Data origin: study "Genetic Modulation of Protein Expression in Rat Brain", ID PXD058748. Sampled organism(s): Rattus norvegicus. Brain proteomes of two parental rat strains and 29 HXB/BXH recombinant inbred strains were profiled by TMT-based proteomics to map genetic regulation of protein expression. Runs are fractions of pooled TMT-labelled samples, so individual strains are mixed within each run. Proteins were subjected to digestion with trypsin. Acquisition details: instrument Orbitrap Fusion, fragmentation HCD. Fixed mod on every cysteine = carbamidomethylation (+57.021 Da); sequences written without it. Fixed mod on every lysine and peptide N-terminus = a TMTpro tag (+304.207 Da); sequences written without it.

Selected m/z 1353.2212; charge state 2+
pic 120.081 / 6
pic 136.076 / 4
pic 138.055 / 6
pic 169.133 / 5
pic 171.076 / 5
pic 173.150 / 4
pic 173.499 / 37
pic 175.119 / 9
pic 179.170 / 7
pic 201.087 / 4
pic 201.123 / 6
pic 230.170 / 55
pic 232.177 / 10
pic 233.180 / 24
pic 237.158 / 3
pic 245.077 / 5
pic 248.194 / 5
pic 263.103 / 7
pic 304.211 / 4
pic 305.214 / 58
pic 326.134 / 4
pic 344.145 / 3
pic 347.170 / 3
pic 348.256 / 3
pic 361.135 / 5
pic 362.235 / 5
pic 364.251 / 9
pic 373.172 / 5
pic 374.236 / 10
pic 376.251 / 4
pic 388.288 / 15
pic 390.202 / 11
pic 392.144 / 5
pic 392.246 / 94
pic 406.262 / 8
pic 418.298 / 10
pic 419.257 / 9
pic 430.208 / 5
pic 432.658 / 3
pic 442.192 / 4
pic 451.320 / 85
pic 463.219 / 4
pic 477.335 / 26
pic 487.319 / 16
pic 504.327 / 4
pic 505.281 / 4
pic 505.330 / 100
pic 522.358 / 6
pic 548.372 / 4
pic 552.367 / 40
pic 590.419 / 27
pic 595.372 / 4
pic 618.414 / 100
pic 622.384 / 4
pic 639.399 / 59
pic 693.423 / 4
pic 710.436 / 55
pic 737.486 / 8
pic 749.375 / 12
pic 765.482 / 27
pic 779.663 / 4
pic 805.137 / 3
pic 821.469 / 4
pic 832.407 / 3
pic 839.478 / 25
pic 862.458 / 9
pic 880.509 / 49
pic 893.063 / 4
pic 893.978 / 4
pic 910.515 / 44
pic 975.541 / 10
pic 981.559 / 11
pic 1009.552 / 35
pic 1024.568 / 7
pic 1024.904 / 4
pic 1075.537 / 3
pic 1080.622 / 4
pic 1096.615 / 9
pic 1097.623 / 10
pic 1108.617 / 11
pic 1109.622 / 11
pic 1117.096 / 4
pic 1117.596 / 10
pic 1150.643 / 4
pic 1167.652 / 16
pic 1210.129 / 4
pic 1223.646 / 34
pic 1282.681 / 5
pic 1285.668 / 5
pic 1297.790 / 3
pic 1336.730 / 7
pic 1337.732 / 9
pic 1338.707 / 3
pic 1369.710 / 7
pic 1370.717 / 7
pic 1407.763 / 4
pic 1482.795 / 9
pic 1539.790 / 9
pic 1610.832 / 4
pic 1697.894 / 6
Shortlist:
#1 SLIFDEVDLSDASVAEASTK | 99%
PTMs: only the fixed ones | Molecular formula: C106[13C]14H195N23[15N]4O42 | Mass error: -0.9 ppm | Explained intensity: 72% | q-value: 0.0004 | From protein: Diacylglycerol kinase (Dgkh, D3ZSZ6) | Neutral mass: 2704.428 Da
Assigned peaks: 120.08 F immonium | 201.09 internal AE | 201.12 internal LS | 245.08 internal DE | 263.10 internal FD | 305.21 whole tag | 326.13 internal DEV-H2O | 344.15 internal DEV | 361.14 internal SDAS | 364.25 a1 | 373.17 internal DASV | 392.14 internal FDE | 392.25 b1 | 451.32 y1 | 477.34 a2 | 487.32 b2-H2O | 505.33 b2 | 552.37 y2 | 590.42 a3 | 618.41 b3 | 639.40 y3 | 710.44 y4 | 737.49 a4 | 765.48 b4 | 821.47 y5-H2O | 839.48 y5 | 880.51 b5 | 910.52 y6 | 981.56 a6 | 1009.55 b6 | 1080.62 a7 | 1096.62 y8 | 1097.62 y8 iso1 | 1108.62 b7 | 1109.62 b7 iso1 | 1167.65 y9 | 1223.65 b8 | 1282.68 y10 | 1336.73 b9 | 1337.73 b9 iso1 | 1369.71 y11 | 1370.72 y11 iso1 | 1482.80 y12